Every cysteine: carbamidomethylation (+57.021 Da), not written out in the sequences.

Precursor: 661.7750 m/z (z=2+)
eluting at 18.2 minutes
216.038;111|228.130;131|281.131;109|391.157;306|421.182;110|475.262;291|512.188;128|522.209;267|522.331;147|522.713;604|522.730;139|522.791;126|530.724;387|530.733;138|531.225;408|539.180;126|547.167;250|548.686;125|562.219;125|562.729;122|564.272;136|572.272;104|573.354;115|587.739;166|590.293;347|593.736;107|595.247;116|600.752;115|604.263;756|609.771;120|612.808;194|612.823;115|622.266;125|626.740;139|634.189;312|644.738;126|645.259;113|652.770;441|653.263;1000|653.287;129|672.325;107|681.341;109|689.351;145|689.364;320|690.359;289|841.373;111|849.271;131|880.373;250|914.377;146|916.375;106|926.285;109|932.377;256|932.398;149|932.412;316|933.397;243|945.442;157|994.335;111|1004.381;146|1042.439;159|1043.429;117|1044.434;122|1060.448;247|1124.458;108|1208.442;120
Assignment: DFQY[+79.9663]VDRDGK - very strong, 99%
Elemental formula: C54H80N15O22P; Theoretical neutral mass: 1321.5340 Da; Explained intensity: 49%; Cleavages seen: 7 of 9; Source protein: Epsin-1 (EPN1, Q9Y6I3); Protein positions: 108-117; Protein's organism: Homo sapiens; Observed mass: 1321.535 Da; Order not fixed by the main ion series: D8-K10
Fragment ions: 653.26 precursor-NH3²⁺, 604.26 y9²⁺, 652.77 precursor-H2O²⁺, 531.23 y8²⁺+i, 530.72 y8²⁺, 590.29 y5, 689.36 y6, 634.19 b4, 391.16 b3, 475.26 y4, 522.21 y8-NH3²⁺, 932.38 y7, 1060.45 y8, 1042.44 y8-H2O, 914.38 y7-H2O, 1004.38 b7, 1044.43 y8-NH3+i, 1043.43 y8-NH3, 595.25 y9-H2O²⁺, 672.33 y6-NH3, 572.27 y5-H2O

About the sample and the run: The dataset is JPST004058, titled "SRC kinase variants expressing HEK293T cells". organism=Homo sapiens. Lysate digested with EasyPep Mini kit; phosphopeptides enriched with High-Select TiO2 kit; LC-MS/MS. Conditions of this sample: strain: HEK293T; material: cell lysate; extract: TiO2 phosphopeptide enrichment. Proteolysis: trypsin.